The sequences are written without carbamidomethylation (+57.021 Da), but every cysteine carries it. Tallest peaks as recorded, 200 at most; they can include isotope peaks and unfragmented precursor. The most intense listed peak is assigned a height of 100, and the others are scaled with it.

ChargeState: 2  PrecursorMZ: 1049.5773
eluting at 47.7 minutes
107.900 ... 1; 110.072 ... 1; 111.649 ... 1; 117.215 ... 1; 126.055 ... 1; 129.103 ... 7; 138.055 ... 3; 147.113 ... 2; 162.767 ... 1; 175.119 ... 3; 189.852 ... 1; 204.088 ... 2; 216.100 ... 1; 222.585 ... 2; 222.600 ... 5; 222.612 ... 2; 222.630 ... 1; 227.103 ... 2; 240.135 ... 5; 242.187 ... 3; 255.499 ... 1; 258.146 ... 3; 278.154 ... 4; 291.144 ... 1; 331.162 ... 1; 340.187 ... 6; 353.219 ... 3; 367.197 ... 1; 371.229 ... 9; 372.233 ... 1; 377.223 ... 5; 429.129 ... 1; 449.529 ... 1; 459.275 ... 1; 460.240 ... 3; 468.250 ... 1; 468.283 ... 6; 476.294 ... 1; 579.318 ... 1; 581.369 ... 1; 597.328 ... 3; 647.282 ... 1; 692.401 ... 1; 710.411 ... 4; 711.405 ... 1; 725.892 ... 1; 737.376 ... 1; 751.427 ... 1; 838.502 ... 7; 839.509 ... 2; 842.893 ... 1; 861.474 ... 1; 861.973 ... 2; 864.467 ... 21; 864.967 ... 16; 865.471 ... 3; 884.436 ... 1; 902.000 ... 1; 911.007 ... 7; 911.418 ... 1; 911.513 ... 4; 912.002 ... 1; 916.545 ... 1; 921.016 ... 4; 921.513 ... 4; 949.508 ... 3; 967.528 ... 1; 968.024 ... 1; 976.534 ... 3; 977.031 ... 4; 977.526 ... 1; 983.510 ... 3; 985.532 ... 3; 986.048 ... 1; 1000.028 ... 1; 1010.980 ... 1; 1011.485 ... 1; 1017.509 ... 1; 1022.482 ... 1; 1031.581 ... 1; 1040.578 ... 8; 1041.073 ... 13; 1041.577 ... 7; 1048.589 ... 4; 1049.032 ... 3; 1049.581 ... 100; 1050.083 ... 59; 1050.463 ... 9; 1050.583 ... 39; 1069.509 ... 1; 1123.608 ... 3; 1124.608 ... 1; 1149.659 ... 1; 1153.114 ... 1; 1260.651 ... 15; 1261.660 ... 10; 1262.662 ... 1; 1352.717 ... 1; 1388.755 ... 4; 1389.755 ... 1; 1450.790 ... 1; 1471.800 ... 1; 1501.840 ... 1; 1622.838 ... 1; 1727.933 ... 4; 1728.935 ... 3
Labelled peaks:
147.113 → y1 +K
278.154 → y2 +M
377.223 → y3 +V
476.294 → y4 +V
949.508 → y8
1260.651 → y11 +PVD
1388.755 → y12 +K
1501.840 → y13 +L
751.427 → y13++
1727.933 → y15 +PE
864.467 → y15++
921.016 → y16++ +L
258.146 → b2 +EK
371.229 → b3 +L
468.283 → b4 +P
597.328 → b5 +E
710.411 → b6 +L
838.502 → b7 +K
1149.659 → b10 +PVD
861.474 → b15++
911.007 → b16++ +V
976.534 → b17++ +M
129.103 → y1-H2O
240.135 → b2-H2O
353.219 → b3-H2O
579.318 → b5-H2O
692.401 → b6-H2O
902.000 → b16-H2O++
967.528 → b17-H2O++
1040.578 → p-H2O++
1041.073 → p-NH3++
1049.581 → p++
227.103 → internal PE
242.187 → internal KL
340.187 → internal LPE
372.233 → b3 M+1
839.509 → b7 M+1
861.973 → b15++ M+1
864.967 → y15++ M+1
865.471 → y15++ M+2
911.513 → b16++ M+1
921.513 → y16++ M+1
968.024 → b17-H2O++ M+1
977.031 → b17++ M+1
977.526 → b17++ M+2
1041.577 → p-NH3++ M+1
1050.083 → p++ M+1
1050.583 → p++ M+2
1261.660 → y11 M+1
1262.662 → y11 M+2
1389.755 → y12 M+1
1728.935 → y15 M+1
What it could be:
1. EKLPELKPVDKESEVVMK - near certain
Formula: C93H160N22O30S
Calculated mass: 2097.1391 Da
Explained intensity: 83%
Cleavages seen: 11 of 17
Protein's organism: Homo sapiens
Observed mass: 2097.140 Da

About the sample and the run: Sample species: Homo sapiens. Sample conditions: material: bladder tissue; method: LC-MS/MS, Q Exactive HF. Peptides were fragmented with HCD.